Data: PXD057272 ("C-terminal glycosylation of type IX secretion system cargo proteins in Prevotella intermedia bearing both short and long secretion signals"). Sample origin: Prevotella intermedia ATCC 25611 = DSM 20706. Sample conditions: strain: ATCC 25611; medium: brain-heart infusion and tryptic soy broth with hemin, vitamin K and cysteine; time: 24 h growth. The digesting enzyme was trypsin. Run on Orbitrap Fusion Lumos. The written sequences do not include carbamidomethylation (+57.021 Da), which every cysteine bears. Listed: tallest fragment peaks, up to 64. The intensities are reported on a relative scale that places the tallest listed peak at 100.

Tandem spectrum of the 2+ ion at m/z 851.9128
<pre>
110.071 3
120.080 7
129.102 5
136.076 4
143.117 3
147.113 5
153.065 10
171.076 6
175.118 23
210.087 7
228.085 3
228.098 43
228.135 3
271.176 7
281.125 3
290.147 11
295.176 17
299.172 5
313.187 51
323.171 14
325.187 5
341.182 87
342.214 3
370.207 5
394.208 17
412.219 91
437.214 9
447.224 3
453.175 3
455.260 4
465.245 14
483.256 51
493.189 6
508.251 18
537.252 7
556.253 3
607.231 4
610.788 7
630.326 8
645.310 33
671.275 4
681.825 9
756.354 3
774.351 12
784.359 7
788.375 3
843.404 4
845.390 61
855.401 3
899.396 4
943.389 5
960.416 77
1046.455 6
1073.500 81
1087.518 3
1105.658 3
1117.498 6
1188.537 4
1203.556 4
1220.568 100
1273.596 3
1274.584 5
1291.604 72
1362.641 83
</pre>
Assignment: (ac)-AGGIAAFIDAEHAFDR
ID confidence: good, 85%
Also possible: another sequence or form (speculative, 15%)
Molecular formula: C76H111N21O24
Monoisotopic mass: 1701.8111 Da
Matched intensity: 89%
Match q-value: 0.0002
Species: Prevotella intermedia
Precursor neutral mass: 1701.811 Da
Peak annotations: 110.071 immonium H, 120.080 immonium F, 153.065 b2-H2O, 171.076 b2, 175.118 y1, 210.087 b3-H2O, 228.098 b3, 228.135 int(GGI), 290.147 y2, 299.172 int(GGIA), 313.187 a4, 323.171 b4-H2O, 341.182 b4, 394.208 b5-H2O, 412.219 b5, 437.214 y3, 447.224 int(AFID), 453.175 int(DAEH), 455.260 a6, 465.245 b6-H2O, 483.256 b6, 508.251 y4, 537.252 y9^2+, 610.788 y10^2+, 630.326 b7, 645.310 y5, 681.825 y12^2+, 774.351 y6, 843.404 p-NH3^2+, 845.390 y7, 943.389 y8-NH3, 960.416 y8, 1073.500 y9, 1220.568 y10, 1273.596 y11-H2O, 1274.584 y11-NH3, 1291.604 y11, 1362.641 y12